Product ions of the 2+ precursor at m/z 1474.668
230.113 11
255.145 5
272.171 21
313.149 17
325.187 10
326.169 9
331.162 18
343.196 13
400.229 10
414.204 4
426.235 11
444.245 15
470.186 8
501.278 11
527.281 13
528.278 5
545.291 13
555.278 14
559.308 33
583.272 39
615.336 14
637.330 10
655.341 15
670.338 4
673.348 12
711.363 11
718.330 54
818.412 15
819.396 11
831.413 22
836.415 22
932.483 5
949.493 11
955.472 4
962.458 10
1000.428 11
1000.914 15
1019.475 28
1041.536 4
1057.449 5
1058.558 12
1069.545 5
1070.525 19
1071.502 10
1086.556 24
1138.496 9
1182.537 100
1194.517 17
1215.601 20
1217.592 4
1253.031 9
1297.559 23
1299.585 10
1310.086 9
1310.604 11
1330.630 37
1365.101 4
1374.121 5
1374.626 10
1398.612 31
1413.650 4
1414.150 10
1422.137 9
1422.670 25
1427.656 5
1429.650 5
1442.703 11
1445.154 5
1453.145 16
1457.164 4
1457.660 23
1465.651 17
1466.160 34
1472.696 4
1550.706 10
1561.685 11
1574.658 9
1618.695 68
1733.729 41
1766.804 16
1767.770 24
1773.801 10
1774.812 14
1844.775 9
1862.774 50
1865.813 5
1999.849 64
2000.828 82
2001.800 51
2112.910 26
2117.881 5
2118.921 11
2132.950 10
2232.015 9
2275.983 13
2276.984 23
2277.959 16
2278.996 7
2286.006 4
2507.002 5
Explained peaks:
230.11	internal TQ
255.15	y2-NH3+
272.17	y2+
313.15	b3-H2O+
325.19	internal TQL-H2O
331.16	b3+
343.20	internal TQL
400.23	y3+
426.24	b4-H2O+
444.25	b4+
501.28	y4+
527.28	b5-H2O+
545.29	b5+
655.34	b6-H2O+
673.35	b6+
718.33	y6+
818.41	b7-H2O+
819.40	b7-NH3+
831.41	y7+
836.42	b7+
932.48	b8-NH3+
949.49	b8+
962.46	y8+
1000.43	y17++
1019.48	y9+
1058.56	a9+
1069.55	b9-NH3+
1086.56	b9+
1138.50	y19++
1182.54	y10+
1215.60	b10+
1253.03	y21++
1297.56	y11+
1330.63	b11+
1365.10	y23-NH3++
1398.61	y12+
1465.65	precursor-H2O++
1466.16	precursor-NH3++
1550.71	b13+
1561.69	y13+
1618.70	y14+
1733.73	y15+
1766.80	b15+
1844.78	y16-H2O+
1862.77	y16+
1999.85	y17+
2112.91	y18+
2117.88	b18+
2275.98	y19+
2276.98	y19+ iso1
Rank 1: TTQLTQYLHEDGYTDYGMIGC(cam)TQPR [confident, 99%]
Formula: C126H190N34O44S2; Calculated monoisotopic mass: 2947.3117 Da; Intensity explained: 62%; Source protein: Pre-mRNA-splicing factor ATP-dependent RNA helicase PRP16 (DHX38, Q92620); Location: 562-586; Organism: Homo sapiens; Measured neutral mass: 2947.321 Da

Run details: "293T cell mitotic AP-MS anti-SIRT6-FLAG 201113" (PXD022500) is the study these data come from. The origin of the sample is Homo sapiens. Peptides were produced with trypsin as the protease. Which instrument and fragmentation? Q Exactive HF and HCD.